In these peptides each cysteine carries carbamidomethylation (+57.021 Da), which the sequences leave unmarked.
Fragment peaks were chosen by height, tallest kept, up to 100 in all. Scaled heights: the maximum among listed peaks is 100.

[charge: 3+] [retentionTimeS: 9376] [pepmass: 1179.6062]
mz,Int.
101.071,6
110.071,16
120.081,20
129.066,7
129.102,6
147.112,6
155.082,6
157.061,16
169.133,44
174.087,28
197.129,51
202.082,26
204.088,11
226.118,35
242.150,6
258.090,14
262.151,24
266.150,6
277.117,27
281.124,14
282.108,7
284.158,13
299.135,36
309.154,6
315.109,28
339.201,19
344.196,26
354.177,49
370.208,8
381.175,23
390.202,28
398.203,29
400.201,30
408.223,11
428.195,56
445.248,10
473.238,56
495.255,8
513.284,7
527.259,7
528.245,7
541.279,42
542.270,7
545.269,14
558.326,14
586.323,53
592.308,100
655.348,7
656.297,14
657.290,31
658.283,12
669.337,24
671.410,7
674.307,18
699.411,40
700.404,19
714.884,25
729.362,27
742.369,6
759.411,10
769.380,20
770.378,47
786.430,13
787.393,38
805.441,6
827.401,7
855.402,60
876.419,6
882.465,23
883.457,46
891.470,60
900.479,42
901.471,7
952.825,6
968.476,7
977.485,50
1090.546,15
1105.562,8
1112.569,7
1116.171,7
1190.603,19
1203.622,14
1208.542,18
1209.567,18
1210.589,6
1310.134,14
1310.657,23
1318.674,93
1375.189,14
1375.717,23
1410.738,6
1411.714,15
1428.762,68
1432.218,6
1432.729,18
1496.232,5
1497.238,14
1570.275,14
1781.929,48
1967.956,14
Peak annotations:
147.112 y1
408.223 y3
495.255 y4
592.308 y5
729.362 y6
977.485 y8
1428.762 y12
714.884 y12++
1781.929 y16
891.470 y16++
1318.674 y24++
202.082 b2
299.135 b3
398.203 b4
545.269 b5
674.307 b6
787.393 b7
900.479 b8
129.102 y1-H2O
1410.738 y12-H2O
281.124 b3-H2O
282.108 b3-NH3
381.175 b4-NH3
527.259 b5-H2O
528.245 b5-NH3
656.297 b6-H2O
657.290 b6-NH3
769.380 b7-H2O
770.378 b7-NH3
882.465 b8-H2O
883.457 b8-NH3
174.087 a2
370.208 a4
129.066 int. GA
155.082 int. PG
169.133 int. PV-CO
197.129 int. PV
226.118 int. QP
242.150 int. IQ
258.090 int. PC
266.150 int. SPV-H2O
277.117 int. FE
284.158 int. SPV
315.109 int. PCG
339.201 int. PQL
344.196 int. PVF
354.177 int. QPQ
390.202 int. FEL
428.195 int. LPCG
473.238 int. PVFE
541.279 int. PCGII
586.323 int. PVFEL
669.337 int. PCGIIQ
699.411 int. PVFELL
700.404 int. PQLITF
101.071 imm. Q
110.071 imm. H
120.081 imm. F
Proposed peptide: NSPVFELLPCGIIQGEPGAQPQLITFHPSFNK selected as M+1 (low); or NSPVFELLPCGIIQ(deam)GEPGAQPQLITFHPSFNK (very low)
The extra dalton could be deamidation or an isotope peak.
Protein: Aladin (AAAS, Q9NRG9)
Protein positions: 435-466
Observed mass: 3535.797 Da (M+1 peak)

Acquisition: Organism(s): Homo sapiens. Sample conditions: strain: primary erythroid progenitor (CFU-E) cells; material: whole cell lysate; clinical group: healthy donor; treatment: unstimulated, growth factor deprived; method: label-free LC-MS/MS, Q Exactive. The proteins were cleaved with trypsin. Note that fragmentation was by HCD.